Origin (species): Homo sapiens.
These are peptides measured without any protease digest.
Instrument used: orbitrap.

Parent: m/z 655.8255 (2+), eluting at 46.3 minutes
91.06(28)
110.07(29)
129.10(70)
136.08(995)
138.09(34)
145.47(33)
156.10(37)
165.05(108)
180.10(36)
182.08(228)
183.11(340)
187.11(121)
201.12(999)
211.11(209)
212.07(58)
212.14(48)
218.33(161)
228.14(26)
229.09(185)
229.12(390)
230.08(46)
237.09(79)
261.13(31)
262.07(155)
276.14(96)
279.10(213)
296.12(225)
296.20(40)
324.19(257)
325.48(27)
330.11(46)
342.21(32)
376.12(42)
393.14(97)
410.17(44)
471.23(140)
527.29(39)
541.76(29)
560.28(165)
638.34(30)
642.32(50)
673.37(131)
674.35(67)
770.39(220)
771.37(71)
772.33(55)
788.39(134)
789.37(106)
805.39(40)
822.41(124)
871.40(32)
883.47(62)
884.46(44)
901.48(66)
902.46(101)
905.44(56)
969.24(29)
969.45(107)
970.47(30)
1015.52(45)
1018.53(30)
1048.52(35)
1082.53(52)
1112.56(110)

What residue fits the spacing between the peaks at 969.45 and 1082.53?
gap=113.08; residue=leucine or isoleucine (L/I); residue mass=113.08

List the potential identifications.
EVIM(ox)KGNINNY
Probability correct: 99%
Next best: nothing close

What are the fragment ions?
136.08 -> imm. Y, 182.08 -> y1, 201.12 -> a2, 211.11 -> b2-H2O, 228.14 -> internal NI, 229.09 -> internal NN, 229.12 -> b2, 261.13 -> internal IM(ox), 276.14 -> internal M(ox)K, 279.10 -> y2-NH3, 296.12 -> y2, 324.19 -> b3-H2O, 342.21 -> b3, 393.14 -> y3-NH3, 410.17 -> y3, 471.23 -> b4-H2O, 541.76 -> y9^2, 674.35 -> b6, 770.39 -> b7-H2O, 771.37 -> b7-NH3, 788.39 -> b7, 805.39 -> y7-NH3, 822.41 -> y7, 883.47 -> b8-H2O, 884.46 -> b8-NH3, 901.48 -> b8, 905.44 -> y8-CH4SO, 969.45 -> y8, 1015.52 -> b9, 1018.53 -> y9-CH4SO, 1082.53 -> y9, 1112.56 -> b10-NH3

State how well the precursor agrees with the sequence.
Computed m/z 655.8241, giving +2.1 ppm error.

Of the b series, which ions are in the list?
b2, b3, b6, b7, b8 and b9.